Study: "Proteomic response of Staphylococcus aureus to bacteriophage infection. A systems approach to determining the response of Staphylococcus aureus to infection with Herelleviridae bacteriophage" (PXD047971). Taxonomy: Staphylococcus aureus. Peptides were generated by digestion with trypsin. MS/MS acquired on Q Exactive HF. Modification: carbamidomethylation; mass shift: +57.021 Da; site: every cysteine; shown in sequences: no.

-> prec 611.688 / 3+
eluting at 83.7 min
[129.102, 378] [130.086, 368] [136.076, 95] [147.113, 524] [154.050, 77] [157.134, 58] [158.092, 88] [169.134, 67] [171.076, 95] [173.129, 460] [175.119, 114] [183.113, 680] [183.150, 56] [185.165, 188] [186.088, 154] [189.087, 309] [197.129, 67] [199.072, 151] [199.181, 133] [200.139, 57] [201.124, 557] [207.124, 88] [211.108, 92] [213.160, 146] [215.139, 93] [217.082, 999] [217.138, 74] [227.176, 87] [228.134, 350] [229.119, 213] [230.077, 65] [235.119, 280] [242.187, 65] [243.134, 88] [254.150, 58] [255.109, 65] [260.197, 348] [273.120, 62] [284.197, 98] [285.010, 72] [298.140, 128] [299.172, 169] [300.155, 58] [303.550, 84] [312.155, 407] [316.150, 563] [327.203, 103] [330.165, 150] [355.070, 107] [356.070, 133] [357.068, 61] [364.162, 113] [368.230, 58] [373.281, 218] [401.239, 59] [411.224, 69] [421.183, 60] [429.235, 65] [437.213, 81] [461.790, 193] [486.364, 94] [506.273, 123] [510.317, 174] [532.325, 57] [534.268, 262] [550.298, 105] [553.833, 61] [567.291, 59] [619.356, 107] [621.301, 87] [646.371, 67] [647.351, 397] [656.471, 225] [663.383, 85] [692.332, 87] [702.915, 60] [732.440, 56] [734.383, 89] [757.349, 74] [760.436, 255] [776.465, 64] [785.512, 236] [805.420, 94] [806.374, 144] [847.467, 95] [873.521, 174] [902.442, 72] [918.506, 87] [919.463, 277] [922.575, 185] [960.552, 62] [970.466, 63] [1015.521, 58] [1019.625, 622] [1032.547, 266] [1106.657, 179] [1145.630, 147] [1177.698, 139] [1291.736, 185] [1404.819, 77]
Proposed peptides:
#1 ISEVLNASPHEGLILLK	0.99
PTMs: none
Molecular formula: C83H141N21O25
Theoretical neutral mass: 1832.0407 Da
Bond coverage: 14 of 16
Precursor neutral mass: 1832.042 Da
Order not shown by the fragments: I1-S2, G12-L13
Annotation: y1+ +K at 147.113, y2+ +L at 260.197, y3+ +L at 373.281, y4+ +I at 486.364, y6+ +GL at 656.471, y7+ +E at 785.512, y8+ +H at 922.575, y8++ at 461.790, y9+ +P at 1019.625, y9++ at 510.317, y10+ +S at 1106.657, y10++ at 553.833, y11+ +A at 1177.698, y12+ +N at 1291.736, y12++ at 646.371, y13+ +L at 1404.819, y13++ at 702.915, b2+ +IS at 201.124, b3+ +E at 330.165, b4+ +V at 429.235, y1-H2O+ at 129.102, y1-NH3+ at 130.086, y2-H2O+ at 242.187, b2-H2O+ at 183.113, b3-H2O+ at 312.155, b4-H2O+ at 411.224, a2+ at 173.129, a4+ at 401.239, internal NAS-H2O at 255.109, internal NAS at 273.120, internal GLI at 284.197, internal SEV-H2O at 298.140, internal LNA at 299.172, internal EGL at 300.155, internal SEV at 316.150, internal VLN at 327.203, internal PHE at 364.162, internal PHEG at 421.183, internal HEGL at 437.213, internal PHEGL at 534.268, internal PHEGLI at 647.351